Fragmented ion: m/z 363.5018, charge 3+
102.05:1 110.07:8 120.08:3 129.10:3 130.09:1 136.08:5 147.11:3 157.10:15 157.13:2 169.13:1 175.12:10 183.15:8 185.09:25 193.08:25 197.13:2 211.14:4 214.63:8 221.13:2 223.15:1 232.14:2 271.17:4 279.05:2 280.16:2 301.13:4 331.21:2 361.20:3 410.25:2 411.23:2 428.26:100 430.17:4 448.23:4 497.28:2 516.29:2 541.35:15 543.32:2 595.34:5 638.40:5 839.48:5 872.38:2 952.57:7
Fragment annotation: 102.05 [immonium E], 110.07 [immonium H], 136.08 [immonium Y], 175.12 [y1], 301.13 [b2], 361.20 [y2], 430.17 [b3], 448.23 [y3]
Candidate peptides:
1. YHEPNSWR, strong, 90%
Mass error: +0.0 ppm; Intensity explained: 13%; Cleavages seen: 5 of 7; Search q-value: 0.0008; Measured neutral mass: 1087.484 Da; Residues whose order the peaks leave open: Y1-H2, P4-N5

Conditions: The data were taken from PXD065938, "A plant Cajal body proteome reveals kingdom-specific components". The sample originates from Nicotiana benthamiana. The sample: material: leaf nuclear fractions and isolated Cajal bodies; extract: fluorescence-activated sorted nuclei and particles, crosslink reversed; method: label-free, Orbitrap Exploris 480, top20 HCD; pooled peak list. Proteins were proteolysed with trypsin. The software merged each recognised isotope cluster into one peak at charge 1.